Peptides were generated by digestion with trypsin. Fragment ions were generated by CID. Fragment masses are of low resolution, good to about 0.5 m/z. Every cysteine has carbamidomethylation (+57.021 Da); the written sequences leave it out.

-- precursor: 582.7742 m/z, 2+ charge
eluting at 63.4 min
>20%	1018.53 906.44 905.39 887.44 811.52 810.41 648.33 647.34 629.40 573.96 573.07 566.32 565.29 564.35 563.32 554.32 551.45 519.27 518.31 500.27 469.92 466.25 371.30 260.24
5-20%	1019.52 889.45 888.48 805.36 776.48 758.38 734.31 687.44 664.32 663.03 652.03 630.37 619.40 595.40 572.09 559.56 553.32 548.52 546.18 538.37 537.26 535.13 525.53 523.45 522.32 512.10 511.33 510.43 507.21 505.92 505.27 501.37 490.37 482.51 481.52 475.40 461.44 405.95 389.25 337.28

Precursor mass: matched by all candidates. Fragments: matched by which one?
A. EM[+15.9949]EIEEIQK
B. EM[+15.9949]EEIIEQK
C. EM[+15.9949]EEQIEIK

(C)
Matched b and y ions per candidate: 6 for A, 7 for B and 11 for C.

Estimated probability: 0.98
What each peak is: y2 (260.24), y3-H2O or y6-H2O^2 (371.30), y3 (389.25), y8^2 (518.31), b4 (535.13), precursor-H2O^2 (573.96), b6-H2O (758.38), b6 (776.48), b7-H2O (887.44), b7 (905.39), b7 13C (906.44), b8 (1018.53), b8 13C (1019.52)